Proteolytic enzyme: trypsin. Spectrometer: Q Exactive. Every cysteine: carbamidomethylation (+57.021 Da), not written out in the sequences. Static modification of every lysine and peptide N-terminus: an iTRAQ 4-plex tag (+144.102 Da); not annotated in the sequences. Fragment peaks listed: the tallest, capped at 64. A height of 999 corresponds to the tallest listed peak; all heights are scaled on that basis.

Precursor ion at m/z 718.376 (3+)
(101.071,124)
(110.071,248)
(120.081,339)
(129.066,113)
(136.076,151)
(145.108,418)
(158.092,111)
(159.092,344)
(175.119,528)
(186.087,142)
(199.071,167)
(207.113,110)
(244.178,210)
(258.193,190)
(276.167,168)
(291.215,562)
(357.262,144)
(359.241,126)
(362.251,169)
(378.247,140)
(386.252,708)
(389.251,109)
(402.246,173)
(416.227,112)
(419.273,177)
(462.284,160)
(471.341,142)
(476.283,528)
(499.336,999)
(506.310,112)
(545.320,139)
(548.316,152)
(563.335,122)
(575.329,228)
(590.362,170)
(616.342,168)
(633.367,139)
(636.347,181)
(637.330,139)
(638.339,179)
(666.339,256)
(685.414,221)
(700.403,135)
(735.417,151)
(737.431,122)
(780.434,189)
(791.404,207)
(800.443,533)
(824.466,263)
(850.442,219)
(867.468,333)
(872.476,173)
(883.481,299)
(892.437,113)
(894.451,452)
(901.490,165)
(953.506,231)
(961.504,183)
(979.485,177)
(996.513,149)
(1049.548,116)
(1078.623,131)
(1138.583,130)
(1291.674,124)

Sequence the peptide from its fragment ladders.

For the precursor at m/z 718.376 in charge state 3+, the neutral mass is 2152.106 Da.

Start at 19.018 (water plus a proton) and follow the y series from the C-terminus:
y1 175.119: +156.101 = R
y2 276.167: +101.048 = T
y3 389.251: +113.084 = L/I
y4 476.283: +87.032 = S
y5 633.367: +157.084 = R(+0.98)
y6 780.434: +147.067 = F
y7 867.468: +87.034 = S
y8 996.513: +129.045 = E
Going from the last y ion to the whole peptide (MH+): 1156.60 = an open gap

b-ion series, N-terminus onward, starting at 1.007 (a proton):
b1 258.193: +257.186 = L/I with the terminal +144.10
b2 386.252: +128.059 = Q
b3 499.336: +113.084 = L/I
b4 685.414: +186.078 = W
b5 800.443: +115.029 = D
b6 901.490: +101.047 = T

b 901.490 plus y 996.513 differs from the neutral mass plus two protons by 256.12 = maybe Q + Q

Together the steps give LQLWDT<256.12>ESFR[Deamidated]SLTR, with each open stretch written as its mass. I and L are not distinguished.

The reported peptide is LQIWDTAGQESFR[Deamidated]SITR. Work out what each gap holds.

Gap 256.12 -> AGQ (256.117)
Its calculated mass is 2152.103 Da, and the precursor gives 2152.106.

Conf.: 0.90
Peaks accounted for:
ion	m/z
y1+	175.12
y2+	276.17
y3+	389.25
y4+	476.28
y5+	633.37
y6+	780.43
y7+	867.47
y8+	996.51
b1+	258.19
b2+	386.25
b3+	499.34
b4+	685.41
b5+	800.44
b6+	901.49
y1-NH3+	158.09
y5-NH3+	616.34
y7-NH3+	850.44
y8-NH3+	979.49
b6-H2O+	883.48
a3+	471.34
int(AG)	129.07
int(GQ)	186.09
Imm-Q	101.07
Imm-F	120.08
Imm-W	159.09
cleaved tag	145.11